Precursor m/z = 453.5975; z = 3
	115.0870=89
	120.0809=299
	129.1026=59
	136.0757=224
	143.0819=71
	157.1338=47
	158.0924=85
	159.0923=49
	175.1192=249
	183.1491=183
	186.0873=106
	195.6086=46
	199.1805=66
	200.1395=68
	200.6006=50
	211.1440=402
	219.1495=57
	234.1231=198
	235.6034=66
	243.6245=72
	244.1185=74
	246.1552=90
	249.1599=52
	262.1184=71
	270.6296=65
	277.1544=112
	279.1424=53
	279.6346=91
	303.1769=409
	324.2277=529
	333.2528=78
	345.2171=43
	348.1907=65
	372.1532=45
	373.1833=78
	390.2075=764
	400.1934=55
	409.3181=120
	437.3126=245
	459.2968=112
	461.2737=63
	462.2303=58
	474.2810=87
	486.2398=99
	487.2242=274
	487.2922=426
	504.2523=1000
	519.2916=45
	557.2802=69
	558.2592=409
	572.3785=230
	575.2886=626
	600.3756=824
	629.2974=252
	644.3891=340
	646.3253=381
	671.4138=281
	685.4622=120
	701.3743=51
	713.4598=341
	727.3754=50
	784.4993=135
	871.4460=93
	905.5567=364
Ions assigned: y1 +R = 175.1192; y2 +A = 246.1552; y3 +G = 303.1769; y4 +S = 390.2075; y4²⁺ = 195.6086; y5 +N = 504.2523; y6 +A = 575.2886; y7 +A = 646.3253; b2 +LP = 211.1440; b3 +L = 324.2277; b4 +I = 437.3126; b5 +Y = 600.3756; b6 +L = 713.4598; b7 +A = 784.4993; y1-NH3 = 158.0924; y4-NH3 = 373.1833; y5-H2O = 486.2398; y5-NH3 = 487.2242; y5-H2O²⁺ = 243.6245; y5-NH3²⁺ = 244.1185; y6-H2O = 557.2802; y6-NH3 = 558.2592; y6-H2O²⁺ = 279.1424; y6-NH3²⁺ = 279.6346; y7-NH3 = 629.2974; a2 = 183.1491; a4 = 409.3181; a5 = 572.3785; a6 = 685.4622; internal-AA-CO = 115.0870; internal-AA = 143.0819; internal-AN = 186.0873; internal-IY-CO = 249.1599; internal-IY = 277.1544; internal-YLA = 348.1907; internal-IYLA = 461.2737; internal-PLIY = 487.2922; internal-PLIYLA = 671.4138; Y immonium = 136.0757
Candidate sequences:
1. LPLIYLAANSGAR | 0.99
Chemical formula: C62H103N17O17 | Theoretical neutral mass: 1357.7718 Da | Precursor mass error: -0.8 ppm | Share of listed intensity explained: 79% | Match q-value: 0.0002 | Measured neutral mass: 1357.771 Da | Residues whose order the peaks leave open: L1-P2

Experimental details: Origin (species): Arabidopsis thaliana. Sample details: strain: Col-0; material: root; treatment: biotin 150 µM, 1 h; extract: streptavidin pull-down of biotinylated proteins. Digest: trypsin. Spectrometer: Q Exactive HF. Processing: isotope clusters collapsed and converted to charge 1; other peaks left as measured.